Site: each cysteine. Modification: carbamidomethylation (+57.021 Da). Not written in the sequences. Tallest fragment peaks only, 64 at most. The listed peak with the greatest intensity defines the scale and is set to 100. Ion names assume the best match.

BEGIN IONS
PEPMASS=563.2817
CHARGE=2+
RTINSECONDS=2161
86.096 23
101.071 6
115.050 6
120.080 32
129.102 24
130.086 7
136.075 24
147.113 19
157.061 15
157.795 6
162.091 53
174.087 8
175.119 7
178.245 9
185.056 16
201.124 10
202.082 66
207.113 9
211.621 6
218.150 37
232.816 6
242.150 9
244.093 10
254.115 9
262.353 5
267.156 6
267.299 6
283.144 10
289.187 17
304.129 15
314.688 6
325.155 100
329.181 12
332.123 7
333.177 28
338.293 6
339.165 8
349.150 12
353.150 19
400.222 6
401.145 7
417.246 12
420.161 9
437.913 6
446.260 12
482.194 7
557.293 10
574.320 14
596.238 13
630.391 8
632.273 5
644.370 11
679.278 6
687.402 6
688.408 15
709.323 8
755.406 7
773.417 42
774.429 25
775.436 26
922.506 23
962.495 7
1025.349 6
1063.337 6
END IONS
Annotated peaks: 147.113 -> y1 +K | 218.150 -> y2 +A | 289.187 -> y3 +A | 417.246 -> y4 +Q | 644.370 -> y6 +NI | 773.417 -> y7 +E | 353.150 -> b2 +(+26.02)-YY | 482.194 -> b3 +E | 596.238 -> b4 +N | 709.323 -> b5 +I | 129.102 -> y1-H2O | 130.086 -> y1-NH3 | 201.124 -> y2-NH3 | 400.222 -> y4-NH3 | 755.406 -> y7-H2O | 162.091 -> a1 | 325.155 -> a2 | 242.150 -> internal IQ | 244.093 -> internal EN | 86.096 -> immonium L/I | 101.071 -> immonium Q | 136.075 -> immonium Y
Candidate peptides:
1. (+26.02)-YYENIQAAK [medium]

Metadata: The sample was obtained from Prevotella intermedia ATCC 25611 = DSM 20706. Conditions of this sample: strain: ATCC 25611; medium: brain-heart infusion and tryptic soy broth with hemin, vitamin K and cysteine; time: 24 h growth. The peptides come from proteins digested with trypsin. Note that the instrument was Orbitrap Fusion Lumos.